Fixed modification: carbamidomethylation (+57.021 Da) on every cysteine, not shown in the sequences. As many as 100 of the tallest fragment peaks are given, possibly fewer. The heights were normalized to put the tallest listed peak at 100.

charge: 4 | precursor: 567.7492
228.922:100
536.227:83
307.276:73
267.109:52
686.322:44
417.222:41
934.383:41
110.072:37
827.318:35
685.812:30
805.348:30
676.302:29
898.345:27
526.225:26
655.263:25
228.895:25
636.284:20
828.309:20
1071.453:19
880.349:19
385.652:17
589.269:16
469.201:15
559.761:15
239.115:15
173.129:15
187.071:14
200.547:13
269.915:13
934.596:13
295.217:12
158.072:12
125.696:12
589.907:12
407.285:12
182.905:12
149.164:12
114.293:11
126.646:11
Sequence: HETTGEDGAVTVHEESGDGQGR (confidence 99%)
Mods: none; Formula: C89H138N30O40; Mass error: -0.4 ppm; Matched intensity: 58%; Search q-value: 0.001; From protein: Putative cuticle protein (A0A0K8R8V3); Order not shown by the fragments: H1-E2, T11-V12, G17-D18, G19-R22
Fragment matches:
| m/z | ion |
|---|---|
| 417.222 | y4 |
| 589.269 | y6 +GD |
| 676.302 | y7 +S |
| 805.348 | y8 +E |
| 934.383 | y9 +E |
| 1071.453 | y10 +H |
| 536.227 | y10^2+ |
| 636.284 | y12^2+ +TV |
| 685.812 | y13^2+ +V |
| 267.109 | b2 +HE |
| 469.201 | b4 +TT |
| 526.225 | b5 +G |
| 655.263 | b6 +E |
| 385.652 | b7^2+ +D |
| 827.318 | b8 +G |
| 898.345 | b9 +A |
| 880.349 | b9-18 |
| 239.115 | a2 |
| 187.071 | GE internal |
| 110.072 | imm H |

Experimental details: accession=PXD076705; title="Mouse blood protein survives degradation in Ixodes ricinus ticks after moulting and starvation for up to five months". The specimen is from Ixodes ricinus. Digested with trypsin. Instrument = Q Exactive HF; fragmentation = HCD.